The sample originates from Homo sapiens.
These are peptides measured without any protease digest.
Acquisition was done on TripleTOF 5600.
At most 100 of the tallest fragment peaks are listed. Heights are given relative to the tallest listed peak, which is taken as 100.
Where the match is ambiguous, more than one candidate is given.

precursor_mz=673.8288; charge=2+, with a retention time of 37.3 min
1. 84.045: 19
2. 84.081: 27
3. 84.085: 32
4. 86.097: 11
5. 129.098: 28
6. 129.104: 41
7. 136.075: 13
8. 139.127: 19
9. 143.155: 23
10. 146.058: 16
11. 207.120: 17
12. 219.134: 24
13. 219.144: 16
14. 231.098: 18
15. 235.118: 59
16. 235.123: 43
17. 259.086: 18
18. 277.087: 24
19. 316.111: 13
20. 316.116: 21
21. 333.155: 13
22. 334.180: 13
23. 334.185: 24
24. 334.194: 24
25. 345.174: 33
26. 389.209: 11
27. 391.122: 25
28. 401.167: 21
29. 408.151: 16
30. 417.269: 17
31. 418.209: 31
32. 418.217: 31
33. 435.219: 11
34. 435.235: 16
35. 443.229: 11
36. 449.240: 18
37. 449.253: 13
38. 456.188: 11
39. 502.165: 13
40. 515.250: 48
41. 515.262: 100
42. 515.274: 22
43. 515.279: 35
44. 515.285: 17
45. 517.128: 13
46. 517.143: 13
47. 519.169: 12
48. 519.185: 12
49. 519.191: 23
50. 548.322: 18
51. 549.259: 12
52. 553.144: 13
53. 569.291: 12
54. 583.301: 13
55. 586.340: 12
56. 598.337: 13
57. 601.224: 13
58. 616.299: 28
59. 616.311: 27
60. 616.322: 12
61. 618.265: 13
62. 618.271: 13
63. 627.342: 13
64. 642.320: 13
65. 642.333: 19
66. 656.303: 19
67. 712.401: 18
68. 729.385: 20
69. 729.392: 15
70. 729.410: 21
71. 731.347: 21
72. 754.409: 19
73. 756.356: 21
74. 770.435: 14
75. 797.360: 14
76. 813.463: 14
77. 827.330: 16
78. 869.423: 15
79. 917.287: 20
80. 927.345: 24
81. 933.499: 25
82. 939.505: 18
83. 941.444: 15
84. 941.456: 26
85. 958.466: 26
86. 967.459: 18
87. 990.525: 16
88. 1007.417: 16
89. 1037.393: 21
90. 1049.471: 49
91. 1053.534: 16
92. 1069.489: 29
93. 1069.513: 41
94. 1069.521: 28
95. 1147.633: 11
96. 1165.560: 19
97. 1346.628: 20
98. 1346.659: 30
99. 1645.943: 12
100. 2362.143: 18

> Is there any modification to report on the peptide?
Yes. To report: oxidation on M1.

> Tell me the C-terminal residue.
Y, tyrosine.

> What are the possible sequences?
M[Oxidation]ENQVLTPHVY
Confidence in the match: 0.99
Could also be: none

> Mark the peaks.
- immonium E-H2O, 84.05
- immonium L/I, 86.10
- immonium Y, 136.08
- b2, 277.09
- PHV internal, 334.19
- b3, 391.12
- y3, 418.21
- TPHV internal, 435.24
- LTPH internal, 449.25
- b4-NH3, 502.17
- y4, 515.26
- b4, 519.19
- b5-NH3, 601.22
- y5, 616.31
- b5, 618.27
- y6, 729.39
- b6, 731.35
- y8-NH3, 939.51
- b9-NH3, 1049.47
- y9-NH3, 1053.53
- b10, 1165.56

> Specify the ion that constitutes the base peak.
Ion y4 is the peak at m/z 515.262: the last 4 residues (PHVY), charge 1+.

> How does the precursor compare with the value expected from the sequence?
The expected m/z is 673.8241, making the error +7.0 ppm.

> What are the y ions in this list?
y3, y4, y5 and y6.